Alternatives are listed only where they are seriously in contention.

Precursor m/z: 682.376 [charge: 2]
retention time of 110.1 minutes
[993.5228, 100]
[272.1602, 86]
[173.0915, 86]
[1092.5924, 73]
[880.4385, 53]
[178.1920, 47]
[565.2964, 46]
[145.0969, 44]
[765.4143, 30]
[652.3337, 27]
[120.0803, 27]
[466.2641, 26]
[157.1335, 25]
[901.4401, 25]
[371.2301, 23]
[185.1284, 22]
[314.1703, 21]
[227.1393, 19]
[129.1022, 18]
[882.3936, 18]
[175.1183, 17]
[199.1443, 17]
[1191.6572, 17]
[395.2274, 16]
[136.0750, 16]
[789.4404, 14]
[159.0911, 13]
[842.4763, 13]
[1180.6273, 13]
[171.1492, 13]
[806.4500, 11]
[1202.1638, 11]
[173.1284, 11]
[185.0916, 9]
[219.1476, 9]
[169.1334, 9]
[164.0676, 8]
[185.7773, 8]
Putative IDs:
#1 TAVVIDLGEAFTK: very high
Theoretical neutral mass: 1362.7395 Da | Share of listed intensity explained: 63% | Bond coverage: 8 of 12 | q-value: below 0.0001 | Protein's organism: Homo sapiens | Precursor neutral mass: 1362.737 Da | Residues the ladder does not order: T1-A2, G8-E9, F11-K13
Ion assignments: y3 at 395.2274; y4 at 466.2641; y6 at 652.3337; y7 at 765.4143; y8 at 880.4385; y9 at 993.5228; y10 at 1092.5924; y11 at 1191.6572; b2 at 173.0915; b3 at 272.1602; b4 at 371.2301; y1-H2O at 129.1022; a2 at 145.0969; int. VV-CO at 171.1492; int. VV at 199.1443; imm(F) at 120.0803

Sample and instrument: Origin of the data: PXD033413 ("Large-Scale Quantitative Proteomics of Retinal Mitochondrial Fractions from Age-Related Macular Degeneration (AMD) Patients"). Organism of origin: Homo sapiens. Recorded for this sample: material: retinal pigment epithelium, organelle-enriched fraction; clinical group: no AMD (Minnesota Grading System stage 1). Proteins were digested with trypsin. Instrument: Orbitrap Fusion Lumos.